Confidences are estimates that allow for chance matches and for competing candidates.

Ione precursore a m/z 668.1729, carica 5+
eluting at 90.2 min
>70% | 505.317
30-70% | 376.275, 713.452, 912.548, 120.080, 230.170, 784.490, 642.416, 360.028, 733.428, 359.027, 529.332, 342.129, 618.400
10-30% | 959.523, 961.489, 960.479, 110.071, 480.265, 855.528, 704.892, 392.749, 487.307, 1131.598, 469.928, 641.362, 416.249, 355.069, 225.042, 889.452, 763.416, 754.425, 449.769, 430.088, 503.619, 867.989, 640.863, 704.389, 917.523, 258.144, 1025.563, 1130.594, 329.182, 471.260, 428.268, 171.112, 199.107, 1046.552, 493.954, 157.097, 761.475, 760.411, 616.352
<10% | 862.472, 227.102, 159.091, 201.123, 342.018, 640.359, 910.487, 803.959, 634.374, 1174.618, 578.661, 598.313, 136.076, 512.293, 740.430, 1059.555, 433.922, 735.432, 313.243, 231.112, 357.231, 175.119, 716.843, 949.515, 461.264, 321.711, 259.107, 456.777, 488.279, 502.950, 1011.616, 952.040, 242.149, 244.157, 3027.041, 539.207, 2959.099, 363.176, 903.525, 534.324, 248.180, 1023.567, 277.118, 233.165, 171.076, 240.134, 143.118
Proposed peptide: (tmt)-WLLAAAGVEFEEK(tmt)FIQSPEDLEK(tmt) (confident, 99%)
Explained intensity: 55% | Cleavages seen: 18 of 22 | Precursor neutral mass: 3335.828 Da
What each peak is:
imm(F)	120.080
internal GV	157.097
imm(W)	159.091
internal PE-CO	199.107
internal PE	227.102
tag ion	230.170
internal IQ	242.149
y2-H2O^2	244.157
internal EF-H2O	259.107
internal EF	277.118
internal IQS	329.182
internal PED	342.129
y1	376.275
b1	416.249
y6-H2O^2	471.260
y6^2	480.265
y2-H2O	487.307
y2	505.317
b2	529.332
internal EEK(tmt)	616.352
y3	618.400
internal EK(tmt)F	634.374
b3	642.416
b4	713.452
y4	733.428
internal FEEK(tmt)	763.416
b5	784.490
b6	855.528
y5	862.472
b7	912.548
b13^2	952.040
y6	959.523
b8	1011.616
b14^2	1025.563
y7	1046.552
y8	1174.618
Apparently also in the isolation window: (tmt)-IYLAAHFPHQVVAGVLSGIAVAETFSHIR/5 at m/z 667.37, with y1 175.119, y4 512.293, y6 760.411, b5 761.475, y7 889.452, y9 1059.555, y10 1130.594

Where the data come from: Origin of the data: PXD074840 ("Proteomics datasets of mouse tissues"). Taxonomy: Mus musculus. Sample details: strain: C57BL/6N; sex: male and female mixed in TMT set. Digestion protease: trypsin. Fragment spectra were generated by HCD and measured on Orbitrap Exploris 240.